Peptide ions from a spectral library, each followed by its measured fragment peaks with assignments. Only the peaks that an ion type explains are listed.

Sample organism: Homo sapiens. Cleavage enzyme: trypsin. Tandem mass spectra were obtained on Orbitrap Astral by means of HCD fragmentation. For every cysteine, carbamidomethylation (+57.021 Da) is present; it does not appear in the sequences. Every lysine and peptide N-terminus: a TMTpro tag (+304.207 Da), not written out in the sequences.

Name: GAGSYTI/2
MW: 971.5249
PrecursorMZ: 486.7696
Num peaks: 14
136.075 999 imm Y
233.150 561 y2+
265.117 190 YT internal
362.236 240 b1+
378.203 192 y3-H2O+
433.274 506 b2+
477.765 498 precursor-H2O++
490.297 774 b3+
549.331 497 a4+
559.317 521 b4-H2O+
577.329 993 b4+
712.401 206 a5+
722.377 256 b5-H2O+
740.390 834 b5+
Confidence: fairly high